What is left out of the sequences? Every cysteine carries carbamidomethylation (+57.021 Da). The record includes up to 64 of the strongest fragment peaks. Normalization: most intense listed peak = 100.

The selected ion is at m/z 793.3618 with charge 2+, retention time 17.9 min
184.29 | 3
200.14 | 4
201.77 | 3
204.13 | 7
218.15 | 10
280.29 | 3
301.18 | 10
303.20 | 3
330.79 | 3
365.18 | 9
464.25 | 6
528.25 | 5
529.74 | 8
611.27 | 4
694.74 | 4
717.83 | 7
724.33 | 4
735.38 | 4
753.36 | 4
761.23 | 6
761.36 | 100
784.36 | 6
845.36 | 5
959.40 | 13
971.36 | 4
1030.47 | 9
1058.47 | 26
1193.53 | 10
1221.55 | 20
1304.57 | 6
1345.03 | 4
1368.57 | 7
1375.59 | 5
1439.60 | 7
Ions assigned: 218.15 y2+ | 365.18 y3+ | 528.25 y4+ | 845.36 b7+ | 959.40 b8+ | 1058.47 b9+ | 529.74 b9++ | 611.27 b10++ | 1368.57 b11+ | 1439.60 b12+ | 200.14 y2-H2O+ | 301.18 y3-CH4SO+ | 464.25 y4-CH4SO+ | 724.33 y6-NH3+ | 1304.57 b11-CH4SO+ | 1030.47 a9+ | 761.36 p-CH4SO++ | 784.36 p-H2O++
Likeliest peptide: (+42.01)-AESTREENVYM(+15.99)AK
Confidence in the match: 99%
Modified residues: acetylation on the N-terminus and oxidation on M11 | Formula: C65H104N18O26S | Theoretical neutral mass: 1584.7090 Da | Precursor error: +0.0 ppm | Backbone bonds with an ion: 6 of 12 | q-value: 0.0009 | Precursor neutral mass: 1584.709 Da | Residues the ladder does not order: A1-E7

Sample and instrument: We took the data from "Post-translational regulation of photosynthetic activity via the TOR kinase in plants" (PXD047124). Source species: Nicotiana benthamiana. Recorded for this sample: material: leaf; treatment: biotin labelling; time: 2 h; extract: streptavidin enrichment of biotinylated proteins. Proteins were cut into peptides with trypsin. Fragmentation by HCD; spectra measured on Q Exactive.